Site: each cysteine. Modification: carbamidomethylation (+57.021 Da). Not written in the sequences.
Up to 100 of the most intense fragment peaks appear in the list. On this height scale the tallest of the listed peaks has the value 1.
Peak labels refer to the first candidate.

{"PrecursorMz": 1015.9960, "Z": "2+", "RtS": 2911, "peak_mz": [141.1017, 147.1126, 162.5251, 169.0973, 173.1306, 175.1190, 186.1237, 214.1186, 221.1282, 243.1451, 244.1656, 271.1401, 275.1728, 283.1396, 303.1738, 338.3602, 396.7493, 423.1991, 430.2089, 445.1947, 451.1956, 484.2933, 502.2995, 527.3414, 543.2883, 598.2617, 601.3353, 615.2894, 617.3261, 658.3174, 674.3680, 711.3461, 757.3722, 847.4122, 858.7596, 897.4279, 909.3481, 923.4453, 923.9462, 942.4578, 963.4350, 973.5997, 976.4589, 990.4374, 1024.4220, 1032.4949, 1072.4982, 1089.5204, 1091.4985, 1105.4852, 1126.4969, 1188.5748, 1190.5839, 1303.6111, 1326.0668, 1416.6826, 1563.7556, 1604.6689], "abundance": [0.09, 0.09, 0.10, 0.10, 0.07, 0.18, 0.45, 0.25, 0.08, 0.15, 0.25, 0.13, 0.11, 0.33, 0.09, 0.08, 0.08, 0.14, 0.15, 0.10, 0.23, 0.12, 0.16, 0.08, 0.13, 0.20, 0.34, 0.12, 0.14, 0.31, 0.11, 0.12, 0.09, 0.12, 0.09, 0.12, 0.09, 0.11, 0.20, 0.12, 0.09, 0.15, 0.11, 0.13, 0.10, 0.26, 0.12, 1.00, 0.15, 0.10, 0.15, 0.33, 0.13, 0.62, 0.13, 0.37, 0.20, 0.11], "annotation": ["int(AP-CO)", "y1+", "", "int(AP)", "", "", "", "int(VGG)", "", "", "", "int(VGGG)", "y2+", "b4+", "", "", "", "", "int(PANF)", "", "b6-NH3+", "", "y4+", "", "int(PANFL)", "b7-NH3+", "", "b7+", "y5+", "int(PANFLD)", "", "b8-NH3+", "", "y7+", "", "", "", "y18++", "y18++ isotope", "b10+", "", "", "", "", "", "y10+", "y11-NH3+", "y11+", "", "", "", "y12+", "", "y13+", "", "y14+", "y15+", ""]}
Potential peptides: {"GGAPANFLDVGGGATEDQVQK": 0.99}
Modifications: none; Chemical formula: C86H135N25O32; Error: +3.4 ppm; Share of listed intensity explained: 60%; From protein: Succinate--CoA ligase [ADP-forming] subunit beta, mitochondrial (CAUS1442_LOCUS14054, A0A6T6HZE5); Taxon: Craspedostauros australis; Observed mass: 2029.977 Da; Residues the ladder does not order: G1-A3, A5-N6, G12-A14, T15-E16, Q18-V19

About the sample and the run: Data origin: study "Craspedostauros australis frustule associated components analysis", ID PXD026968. The sample under study is from Craspedostauros australis. Proteomic characterization of frustule associated components (FACs) from the fouling diatom Craspedostauros australis, to identify the polypeptide (caFAP1) that forms the cell wall coating. Anion-exchange purified FACs were analysed as gel bands, and the whole urea/DTT cell wall extract was analysed in gel pieces. Experimental condition: material: frustule (cell wall) extract. Peptides were produced with trypsin as the protease. The measurements were made on Q Exactive HF.